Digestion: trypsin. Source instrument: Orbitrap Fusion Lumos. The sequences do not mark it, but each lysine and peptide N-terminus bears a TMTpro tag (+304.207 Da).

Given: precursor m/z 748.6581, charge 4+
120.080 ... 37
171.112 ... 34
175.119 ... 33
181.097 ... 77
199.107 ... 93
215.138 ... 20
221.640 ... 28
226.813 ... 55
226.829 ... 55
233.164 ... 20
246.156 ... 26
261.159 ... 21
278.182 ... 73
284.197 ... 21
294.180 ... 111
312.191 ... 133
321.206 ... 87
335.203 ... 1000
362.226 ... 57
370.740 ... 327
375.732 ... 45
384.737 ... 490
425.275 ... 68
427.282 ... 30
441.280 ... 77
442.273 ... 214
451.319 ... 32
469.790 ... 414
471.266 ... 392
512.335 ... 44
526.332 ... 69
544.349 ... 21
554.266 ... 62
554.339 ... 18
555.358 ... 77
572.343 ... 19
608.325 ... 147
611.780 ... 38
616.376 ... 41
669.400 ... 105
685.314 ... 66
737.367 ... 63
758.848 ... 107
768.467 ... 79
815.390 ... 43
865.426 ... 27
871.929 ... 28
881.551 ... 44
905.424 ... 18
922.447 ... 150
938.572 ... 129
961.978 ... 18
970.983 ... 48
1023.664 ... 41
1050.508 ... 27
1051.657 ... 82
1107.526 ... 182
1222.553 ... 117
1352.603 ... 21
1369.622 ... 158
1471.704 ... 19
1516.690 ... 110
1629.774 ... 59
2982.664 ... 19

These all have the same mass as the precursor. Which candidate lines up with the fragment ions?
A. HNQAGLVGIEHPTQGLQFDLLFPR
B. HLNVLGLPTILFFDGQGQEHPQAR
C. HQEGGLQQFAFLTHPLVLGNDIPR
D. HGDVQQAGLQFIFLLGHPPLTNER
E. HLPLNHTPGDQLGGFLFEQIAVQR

It's B: HLNVLGLPTILFFDGQGQEHPQAR.

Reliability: 0.99
Marked peaks:
335.203,b3++
384.737,b4++
469.790,b6++
471.266,y4
442.273,b1
1107.526,y10
1369.622,y12
922.447,y8
608.325,y5
312.191,int. LPT
938.572,b6
1222.553,y11
294.180,int. LPT-H2O
1516.690,y13
758.848,y13++
669.400,b3
199.107,int. PT
1051.657,b7
768.467,b4
181.097,int. PT-H2O
441.280,b5++
555.358,b2
278.182,b2++
526.332,b7++
425.275,int. LPTI
685.314,y12++
737.367,y6
554.266,y10++
1629.774,y14
970.983,y17++
375.732,b4-H2O++
881.551,b5
815.390,y14++
616.376,b9-H2O++
1023.664,a7
611.780,y11++
120.080,immonium F
171.112,int. LG
175.119,y1
871.929,y15++
221.640,b1++
1050.508,y9
865.426,y7
246.156,y2
1352.603,y12-NH3
284.197,int. LGL
261.159,int. LF
215.138,int. TI
233.164,int. LF-CO
572.343,int. PTILF
905.424,y8-NH3
961.978,y17-H2O++